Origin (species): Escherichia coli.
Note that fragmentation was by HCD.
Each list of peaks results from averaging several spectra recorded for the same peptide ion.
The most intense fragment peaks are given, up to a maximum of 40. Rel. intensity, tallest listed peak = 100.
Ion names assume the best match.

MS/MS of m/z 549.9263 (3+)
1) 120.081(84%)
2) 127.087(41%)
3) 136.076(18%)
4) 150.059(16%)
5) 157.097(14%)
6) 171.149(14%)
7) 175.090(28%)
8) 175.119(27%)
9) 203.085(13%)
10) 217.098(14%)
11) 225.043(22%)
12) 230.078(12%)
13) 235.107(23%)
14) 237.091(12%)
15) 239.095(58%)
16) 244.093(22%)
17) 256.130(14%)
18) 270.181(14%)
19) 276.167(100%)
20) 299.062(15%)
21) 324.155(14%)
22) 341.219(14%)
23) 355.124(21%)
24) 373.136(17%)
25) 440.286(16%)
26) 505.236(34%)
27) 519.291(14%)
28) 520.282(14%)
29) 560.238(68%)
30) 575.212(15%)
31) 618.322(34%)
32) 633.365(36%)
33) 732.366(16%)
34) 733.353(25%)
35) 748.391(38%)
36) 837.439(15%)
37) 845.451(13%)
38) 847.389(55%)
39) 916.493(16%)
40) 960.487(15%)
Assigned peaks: 175.090 a2, 175.119 y1, 203.085 b2, 276.167 y2, 341.219 internal IIN, 355.124 internal EDQ-18, 373.136 internal EDQ, 505.236 y4, 575.212 b5, 618.322 y5, 733.353 y6, 847.389 y7
Candidate: AMEDQIINDLNDTR
Reliability: high
PTMs: none
Calculated mass: 1646.7570 Da
Bonds covered: 8 of 13
Stretches of unproven order: A1-M2, E3-Q5, N11-D12